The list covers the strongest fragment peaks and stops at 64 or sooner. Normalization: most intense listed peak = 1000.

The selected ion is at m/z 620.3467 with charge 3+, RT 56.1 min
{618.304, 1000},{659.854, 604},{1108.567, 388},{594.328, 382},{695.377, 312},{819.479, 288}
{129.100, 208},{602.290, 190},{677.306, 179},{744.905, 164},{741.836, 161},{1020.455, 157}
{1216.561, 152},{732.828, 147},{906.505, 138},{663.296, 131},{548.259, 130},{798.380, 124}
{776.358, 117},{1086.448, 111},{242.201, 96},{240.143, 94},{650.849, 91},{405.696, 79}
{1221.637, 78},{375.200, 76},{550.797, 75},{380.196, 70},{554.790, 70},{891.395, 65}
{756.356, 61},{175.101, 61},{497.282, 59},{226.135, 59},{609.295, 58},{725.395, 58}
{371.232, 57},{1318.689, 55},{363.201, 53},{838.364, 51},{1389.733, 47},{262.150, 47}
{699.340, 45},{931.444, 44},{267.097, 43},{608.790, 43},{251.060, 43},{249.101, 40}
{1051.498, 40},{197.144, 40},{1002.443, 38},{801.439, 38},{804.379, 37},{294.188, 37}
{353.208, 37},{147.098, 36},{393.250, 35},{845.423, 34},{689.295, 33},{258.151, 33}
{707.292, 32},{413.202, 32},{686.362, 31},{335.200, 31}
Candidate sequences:
#1 EKIVAPISDSPKPPPQR (99%)
Elemental formula: C83H139N23O25 | Share of listed intensity explained: 39% | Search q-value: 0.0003 | Protein match: 6-phosphogluconolactonase (PGLS, O95336) | Location: 169-185 | Taxon: Homo sapiens | Precursor neutral mass: 1858.018 Da | Stretches of unproven order: E1-K2, S8-D9, P11-K12, P14-R17
Fragment annotation: 353.21 y6-NH3^2 | 371.23 b3 | 413.20 int(PISD) | 497.28 y4 | 554.79 y10^2 | 594.33 y5 | 650.85 y12-H2O^2 | 659.85 y12^2 | 686.36 y13-H2O^2 | 695.38 y13^2 | 744.91 y14^2 | 801.44 y15^2 | 819.48 y7 | 906.51 y8 | 1108.57 y10 | 1221.64 y11 | 1318.69 y12 | 1389.73 y13

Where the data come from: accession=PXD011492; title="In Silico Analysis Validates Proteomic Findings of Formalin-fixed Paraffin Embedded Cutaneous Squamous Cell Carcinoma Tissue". Taxonomy: Homo sapiens. Conditions of this sample: material: skin tissue, formalin-fixed paraffin-embedded, laser-capture microdissected; clinical group: cutaneous squamous cell carcinoma tumor. Enzyme used for proteolysis: trypsin. Spectra from LTQ Orbitrap.